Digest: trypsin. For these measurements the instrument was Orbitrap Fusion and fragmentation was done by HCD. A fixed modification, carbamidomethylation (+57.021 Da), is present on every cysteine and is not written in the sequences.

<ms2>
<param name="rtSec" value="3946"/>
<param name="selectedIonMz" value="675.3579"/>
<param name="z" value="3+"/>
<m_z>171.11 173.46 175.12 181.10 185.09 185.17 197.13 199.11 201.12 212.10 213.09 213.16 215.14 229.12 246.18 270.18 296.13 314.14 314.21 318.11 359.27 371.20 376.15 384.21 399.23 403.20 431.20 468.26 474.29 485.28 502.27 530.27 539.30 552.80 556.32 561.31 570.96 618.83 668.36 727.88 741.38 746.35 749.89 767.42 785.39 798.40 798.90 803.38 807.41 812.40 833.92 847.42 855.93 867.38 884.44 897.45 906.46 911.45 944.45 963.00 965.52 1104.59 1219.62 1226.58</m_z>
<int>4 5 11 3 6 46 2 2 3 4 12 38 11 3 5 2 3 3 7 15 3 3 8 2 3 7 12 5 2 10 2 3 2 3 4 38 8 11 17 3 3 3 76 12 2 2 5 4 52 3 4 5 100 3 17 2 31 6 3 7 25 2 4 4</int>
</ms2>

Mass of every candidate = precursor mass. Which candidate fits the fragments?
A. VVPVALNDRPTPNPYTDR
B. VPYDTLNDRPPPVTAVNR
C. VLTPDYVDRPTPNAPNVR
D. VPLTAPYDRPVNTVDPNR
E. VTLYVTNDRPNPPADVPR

Answer C: VLTPDYVDRPTPNAPNVR.

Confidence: very strong
Matched peaks: 171.11 -> int. TP-28 | 175.12 -> y1 | 181.10 -> int. TP-18 | 185.09 -> int. PD-28 | 185.17 -> a2 | 197.13 -> int. LT-18 | 199.11 -> int. TP | 212.10 -> int. PN | 213.09 -> int. PD | 213.16 -> b2 | 215.14 -> int. LT | 296.13 -> int. TPD-18 | 314.14 -> int. TPD | 314.21 -> b3 | 371.20 -> y3-17 | 376.15 -> int. PDY | 384.21 -> y7^2 | 468.26 -> y4-17 | 485.28 -> y4 | 539.30 -> y5-17 | 552.80 -> y10-17^2 | 556.32 -> y5 | 561.31 -> y10^2 | 570.96 -> y15^3 | 618.83 -> y11^2 | 668.36 -> y12^2 | 741.38 -> y13-17^2 | 746.35 -> int. PDYVDR | 749.89 -> y13^2 | 767.42 -> y7 | 798.40 -> y14-18^2 | 798.90 -> y14-17^2 | 807.41 -> y14^2 | 847.42 -> y15-17^2 | 855.93 -> y15^2 | 897.45 -> y16-18^2 | 906.46 -> y16^2 | 963.00 -> y17^2 | 965.52 -> y9 | 1104.59 -> y10-17 | 1219.62 -> y11-17